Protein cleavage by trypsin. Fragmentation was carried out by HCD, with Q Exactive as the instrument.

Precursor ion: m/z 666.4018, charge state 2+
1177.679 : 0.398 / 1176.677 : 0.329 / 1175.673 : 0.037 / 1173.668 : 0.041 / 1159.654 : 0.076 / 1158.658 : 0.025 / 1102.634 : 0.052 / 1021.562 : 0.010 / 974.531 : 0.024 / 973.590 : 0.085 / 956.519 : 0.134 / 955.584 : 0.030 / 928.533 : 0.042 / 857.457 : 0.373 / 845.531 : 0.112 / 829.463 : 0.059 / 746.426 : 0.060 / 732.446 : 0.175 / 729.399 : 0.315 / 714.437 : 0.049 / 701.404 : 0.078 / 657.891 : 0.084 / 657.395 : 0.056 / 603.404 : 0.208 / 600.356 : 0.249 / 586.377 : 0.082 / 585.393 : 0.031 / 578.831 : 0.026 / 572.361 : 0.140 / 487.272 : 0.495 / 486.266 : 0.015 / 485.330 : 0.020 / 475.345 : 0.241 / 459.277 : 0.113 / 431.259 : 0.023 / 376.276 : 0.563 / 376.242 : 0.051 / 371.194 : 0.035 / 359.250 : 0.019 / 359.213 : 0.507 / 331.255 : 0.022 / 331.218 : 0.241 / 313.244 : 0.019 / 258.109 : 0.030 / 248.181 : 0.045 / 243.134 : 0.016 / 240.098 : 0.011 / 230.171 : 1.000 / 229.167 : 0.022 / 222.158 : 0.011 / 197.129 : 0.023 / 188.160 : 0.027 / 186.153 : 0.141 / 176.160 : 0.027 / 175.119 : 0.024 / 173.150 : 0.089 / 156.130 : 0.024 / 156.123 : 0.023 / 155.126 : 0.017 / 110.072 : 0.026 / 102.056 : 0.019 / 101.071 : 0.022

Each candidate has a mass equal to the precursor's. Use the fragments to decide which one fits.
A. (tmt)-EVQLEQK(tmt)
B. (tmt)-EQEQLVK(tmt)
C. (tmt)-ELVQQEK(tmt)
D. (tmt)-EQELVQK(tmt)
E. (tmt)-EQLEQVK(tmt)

(tmt)-EQLEQVK(tmt), candidate E.

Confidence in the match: firm, 99%
Peak labels: 230.17 whole tag, 376.28 y1, 359.21 b1, 487.27 b2, 857.46 b5, 729.40 b4, 600.36 b3, 475.35 y2, 331.22 a1, 603.40 y3, 732.45 y4, 572.36 a3, 956.52 b6, 459.28 a2, 845.53 y5, 973.59 y6, 657.89 precursor-NH3++, 586.38 y3-NH3, 701.40 a4, 829.46 a5, 657.40 precursor-H2O++, 714.44 y4-H2O, 928.53 a6, 371.19 int QLE, 585.39 y3-H2O, 955.58 y6-H2O, 258.11 int EQ, 101.07 Q immonium, 359.25 y1-NH3, 102.06 E immonium, 243.13 int LE, 240.10 int EQ-H2O